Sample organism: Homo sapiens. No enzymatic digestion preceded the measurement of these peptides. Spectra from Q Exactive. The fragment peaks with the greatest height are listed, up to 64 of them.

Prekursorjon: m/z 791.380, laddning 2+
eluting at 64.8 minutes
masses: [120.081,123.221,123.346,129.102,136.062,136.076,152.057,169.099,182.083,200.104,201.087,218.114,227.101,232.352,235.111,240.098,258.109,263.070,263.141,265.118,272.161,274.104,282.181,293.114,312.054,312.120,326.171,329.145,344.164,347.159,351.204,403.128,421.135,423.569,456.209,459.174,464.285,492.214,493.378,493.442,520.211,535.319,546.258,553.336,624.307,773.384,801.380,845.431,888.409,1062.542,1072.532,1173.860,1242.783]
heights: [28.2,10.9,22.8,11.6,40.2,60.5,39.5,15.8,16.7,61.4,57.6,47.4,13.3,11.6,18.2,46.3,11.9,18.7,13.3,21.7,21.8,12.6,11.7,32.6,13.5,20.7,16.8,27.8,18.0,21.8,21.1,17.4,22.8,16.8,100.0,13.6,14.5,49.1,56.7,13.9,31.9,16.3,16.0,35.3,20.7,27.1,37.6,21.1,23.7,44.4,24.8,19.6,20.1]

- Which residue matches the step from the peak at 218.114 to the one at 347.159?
  The match is glutamate (E): gap 129.045, residue mass 129.043.

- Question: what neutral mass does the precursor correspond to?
  1580.745 Da, obtained as 2 × (m/z − 1.00728).

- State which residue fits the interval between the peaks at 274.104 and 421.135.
  They sit 147.031 apart, and that matches methionine (M) with oxidation (residue mass 147.035).

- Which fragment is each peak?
  218.114 [y2 +QA], 347.159 [y3 +E], 1062.542 [y10], 274.104 [b3 +GTD], 421.135 [b4 +M[Oxidation]], 520.211 [b5 +V], 801.380 [b8 +PAI], 888.409 [b9 +S], 1072.532 [b11 +LA], 200.104 [y2-H2O], 201.087 [y2-NH3], 329.145 [y3-H2O], 492.214 [y4-H2O], 403.128 [b4-H2O], 456.209 [b5-CH4SO], 773.384 [a8], 272.161 [internal AIS], 282.181 [internal PAI], 344.164 [internal M[Oxidation]VP], 553.336 [internal PAISLA], 136.076 [immonium Y]

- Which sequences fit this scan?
  GTDM[Oxidation]VPAISLAYEQA [almost certain]

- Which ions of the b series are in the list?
  b3, b4, b5, b8, b9 and b11.

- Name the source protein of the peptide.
  Sodium/potassium-transporting ATPase subunit alpha-1 (ATP1A1, P05023), residues 813 to 827.

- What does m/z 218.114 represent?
  The peak at m/z 218.114 comes from y2, that is, the last 2 residues (QA), charge 1+.